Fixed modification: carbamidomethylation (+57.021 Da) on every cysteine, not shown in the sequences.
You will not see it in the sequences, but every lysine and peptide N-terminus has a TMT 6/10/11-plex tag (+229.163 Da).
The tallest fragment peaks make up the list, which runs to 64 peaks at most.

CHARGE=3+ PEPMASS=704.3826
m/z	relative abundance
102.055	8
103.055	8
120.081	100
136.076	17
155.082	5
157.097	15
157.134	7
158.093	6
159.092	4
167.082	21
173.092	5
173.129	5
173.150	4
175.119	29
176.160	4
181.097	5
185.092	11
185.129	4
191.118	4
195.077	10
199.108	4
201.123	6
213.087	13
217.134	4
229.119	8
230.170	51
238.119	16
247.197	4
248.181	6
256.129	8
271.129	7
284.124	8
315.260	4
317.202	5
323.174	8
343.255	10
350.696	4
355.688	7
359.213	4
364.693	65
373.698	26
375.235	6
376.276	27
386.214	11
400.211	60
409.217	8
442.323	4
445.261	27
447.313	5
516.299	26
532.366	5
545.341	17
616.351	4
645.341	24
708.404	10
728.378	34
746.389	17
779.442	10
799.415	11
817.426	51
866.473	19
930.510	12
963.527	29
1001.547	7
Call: SQAETALAFPSAYGLTVR (prob. 0.99)
PTMs: only the fixed ones | Error: -0.1 ppm | Backbone bonds with an ion: 15 of 17 | Order not fixed by the main ion series: G14-L15, T16-V17
Peak assignments:
mz,ion
102.055,immonium E
120.081,immonium F
136.076,immonium Y
155.082,int TA-H2O
157.097,int PS-CO
157.134,int AL-CO
158.093,y1-NH3
167.082,int PS-H2O
173.092,int TA
173.129,int TV-CO
175.119,y1
185.092,int PS
185.129,int AL
201.123,int TV
230.170,intact tag
238.119,int PSA-H2O
256.129,int PSA
317.202,b1
375.235,y3
445.261,b2
516.299,b3
545.341,y5
645.341,b4
708.404,y6
728.378,b5-H2O
746.389,b5
779.442,y7
799.415,b6-H2O
817.426,b6
866.473,y8
930.510,b7
963.527,y9
1001.547,b8

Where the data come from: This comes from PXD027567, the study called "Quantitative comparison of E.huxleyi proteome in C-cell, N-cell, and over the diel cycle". This sample is of Emiliania huxleyi origin. Cleavage enzyme: trypsin. Which instrument and fragmentation? Q Exactive HF and HCD.